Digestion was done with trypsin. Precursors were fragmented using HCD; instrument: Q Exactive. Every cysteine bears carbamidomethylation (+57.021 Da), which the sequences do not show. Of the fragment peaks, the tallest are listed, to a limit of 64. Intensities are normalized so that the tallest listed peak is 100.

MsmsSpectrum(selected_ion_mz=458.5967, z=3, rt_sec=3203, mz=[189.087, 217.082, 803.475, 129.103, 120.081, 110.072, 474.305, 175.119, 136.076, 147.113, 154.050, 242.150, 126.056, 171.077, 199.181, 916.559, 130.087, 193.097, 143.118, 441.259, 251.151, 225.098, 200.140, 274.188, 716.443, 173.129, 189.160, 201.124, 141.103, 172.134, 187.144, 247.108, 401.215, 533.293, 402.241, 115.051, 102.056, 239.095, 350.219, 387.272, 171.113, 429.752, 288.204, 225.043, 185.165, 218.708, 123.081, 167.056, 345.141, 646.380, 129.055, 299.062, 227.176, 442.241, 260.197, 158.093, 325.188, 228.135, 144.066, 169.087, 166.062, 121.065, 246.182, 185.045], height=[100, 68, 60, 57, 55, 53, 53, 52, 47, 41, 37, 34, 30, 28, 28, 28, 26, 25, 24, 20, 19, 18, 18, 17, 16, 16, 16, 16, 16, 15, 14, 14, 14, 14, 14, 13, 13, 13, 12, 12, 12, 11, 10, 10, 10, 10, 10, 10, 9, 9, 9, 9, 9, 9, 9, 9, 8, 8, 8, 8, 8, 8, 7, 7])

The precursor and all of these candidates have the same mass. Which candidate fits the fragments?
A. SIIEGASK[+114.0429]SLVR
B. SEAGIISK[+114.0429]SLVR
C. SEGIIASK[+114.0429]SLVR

It is B, SEAGIISK[+114.0429]SLVR.

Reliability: 99%
Fragment assignments: [(189.087, "a2"), (217.082, "b2"), (803.475, "y6"), (474.305, "y4"), (175.119, "y1"), (242.150, "int. AGI"), (916.559, "y7"), (274.188, "y2"), (716.443, "y5"), (402.241, "y6 2+"), (102.056, "immonium E"), (387.272, "y3"), (345.141, "b4"), (158.093, "y1-NH3")]